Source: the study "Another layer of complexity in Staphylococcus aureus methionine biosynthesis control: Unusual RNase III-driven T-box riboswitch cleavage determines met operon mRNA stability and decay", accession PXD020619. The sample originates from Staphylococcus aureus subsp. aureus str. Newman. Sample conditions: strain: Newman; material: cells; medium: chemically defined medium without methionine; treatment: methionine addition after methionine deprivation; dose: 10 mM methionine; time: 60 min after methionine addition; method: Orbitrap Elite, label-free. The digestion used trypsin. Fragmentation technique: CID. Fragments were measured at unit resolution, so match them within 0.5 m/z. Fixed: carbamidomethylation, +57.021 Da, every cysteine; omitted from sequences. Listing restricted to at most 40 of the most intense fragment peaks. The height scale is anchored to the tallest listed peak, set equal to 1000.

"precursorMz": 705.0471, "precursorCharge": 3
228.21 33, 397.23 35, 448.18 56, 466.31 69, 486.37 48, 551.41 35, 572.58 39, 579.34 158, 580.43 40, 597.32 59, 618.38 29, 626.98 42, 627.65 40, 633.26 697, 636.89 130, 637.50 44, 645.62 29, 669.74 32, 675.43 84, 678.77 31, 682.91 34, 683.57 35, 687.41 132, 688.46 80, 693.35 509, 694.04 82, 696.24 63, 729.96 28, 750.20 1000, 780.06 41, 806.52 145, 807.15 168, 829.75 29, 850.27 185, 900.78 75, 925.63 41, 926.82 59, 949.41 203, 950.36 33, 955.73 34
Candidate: ESPTSILIEAEESKIPEIK
Probability correct: 99%
Competing matches: none
PTMs: none
Chemical formula: C93H157N21O34
Calculated monoisotopic mass: 2112.1202 Da
Precursor error: -0.3 ppm
Matched intensity: 69%
From protein: Uncharacterized protein (NWMN_0842, A0A0H3K7S4)
Position in protein: 145-163
Organism: Staphylococcus aureus
Stretches of unproven order: E1-S2, A10-S13, K14-I15, P16-K19
Ion assignments: 397.23 -> b4-H2O | 486.37 -> y4 | 572.58 -> y10++ | 597.32 -> b6-H2O | 633.26 -> y17+++ | 636.89 -> y11++ | 693.35 -> y12++ | 694.04 -> b13++ | 750.20 -> y13++ | 806.52 -> y14++ | 850.27 -> y15++ | 900.78 -> y16++ | 925.63 -> y8-H2O | 949.41 -> y17++